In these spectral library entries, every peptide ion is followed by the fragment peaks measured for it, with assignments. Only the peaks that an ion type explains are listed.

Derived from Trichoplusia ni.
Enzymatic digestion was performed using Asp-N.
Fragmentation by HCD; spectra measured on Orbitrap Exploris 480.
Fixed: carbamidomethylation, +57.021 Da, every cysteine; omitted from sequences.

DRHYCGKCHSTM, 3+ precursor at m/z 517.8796
(133.043 : 27.5) <imm(C(cam))>
(136.076 : 100.0) <imm(Y)>
(150.059 : 60.7) <y1>
(189.087 : 18.9) <internal ST>
(205.101 : 29.6) <b3^2>
(251.106 : 39.0) <y2>
(255.109 : 14.6) <b2-NH3>
(272.136 : 29.9) <b2>
(286.632 : 14.5) <b4^2>
(298.097 : 16.9) <internal CH>
(366.648 : 18.2) <b5^2>
(409.195 : 82.9) <b3>
(572.260 : 29.7) <b4>
(607.752 : 31.0) <b9^2>
(651.268 : 18.0) <b10^2>
(820.346 : 12.9) <y7>
(917.406 : 13.1) <b7>
Estimated confidence: very strong, 99%

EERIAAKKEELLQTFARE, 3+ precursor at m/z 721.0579
(454.771 : 29.7) <b8-H2O^2>
(463.773 : 30.2) <b8^2>
(519.290 : 17.6) <b9-H2O^2>
(522.266 : 29.9) <y4>
(528.298 : 38.4) <b9^2>
(592.819 : 48.3) <b10^2>
(605.302 : 16.3) <y5-H2O>
(623.316 : 88.7) <y5>
(649.361 : 63.3) <b11^2>
(649.861 : 92.0) <b11^2 iso1>
(670.353 : 39.2) <b6>
(673.361 : 14.5) <y11-H2O^2>
(696.895 : 25.5) <b12-H2O^2>
(705.903 : 42.3) <b12^2>
(706.405 : 60.2) <b12^2 iso1>
(715.057 : 58.6) <prec-H2O^3>
(734.352 : 15.7) <y6-NH3>
(751.374 : 100.0) <y6>
(760.930 : 20.3) <b13-H2O^2>
(769.931 : 20.3) <b13^2>
(798.447 : 77.9) <b7>
(864.457 : 94.2) <y7>
(977.545 : 52.7) <y8>
(1106.584 : 58.9) <y9>
(1235.624 : 63.7) <y10>
Estimated confidence: very strong, 99%

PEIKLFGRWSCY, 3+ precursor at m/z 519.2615
(120.081 : 21.9) <imm(F)>
(133.043 : 29.9) <imm(C(cam))>
(136.076 : 100.0) <imm(Y)>
(159.092 : 7.5) <imm(W)>
(182.081 : 58.7) <y1>
(199.108 : 47.1) <a2>
(227.103 : 92.5) <b2>
(242.186 : 22.6) <internal IK>
(291.187 : 10.9) <b5^2>
(340.187 : 28.3) <b3>
(342.114 : 11.1) <y2>
(468.283 : 7.8) <b4>
(471.284 : 8.4) <b8^2>
(484.314 : 8.2) <internal EIKL>
(607.840 : 15.7) <b10^2>
(608.801 : 6.8) <y9^2>
(828.346 : 34.9) <y6>
(975.417 : 40.8) <y7>
(1088.500 : 29.9) <y8>
Estimated confidence: very strong, 99%

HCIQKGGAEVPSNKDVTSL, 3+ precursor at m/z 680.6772
(132.102 : 17.2) <y1>
(189.087 : 18.5) <internal TS>
(219.134 : 50.1) <y2>
(298.098 : 71.4) <b2>
(362.680 : 12.2) <b6^2>
(393.171 : 16.0) <b3-H2O>
(411.183 : 36.3) <b3>
(427.231 : 14.0) <internal PSNK>
(480.755 : 34.8) <y9^2>
(482.228 : 13.8) <b9-H2O^2>
(491.234 : 31.5) <b9^2>
(539.239 : 57.4) <b4>
(540.767 : 39.9) <b10^2>
(542.258 : 27.2) <internal PSNKD>
(641.326 : 55.9) <internal PSNKDV>
(667.334 : 15.7) <b5>
(724.363 : 22.0) <b6>
(811.391 : 21.6) <b15^2>
(852.422 : 10.9) <b8>
(863.448 : 10.8) <y8>
(943.474 : 17.6) <y9-NH3>
(960.502 : 100.0) <y9>
(981.461 : 29.3) <b9>
(1080.530 : 30.9) <b10>
Estimated confidence: very strong, 99%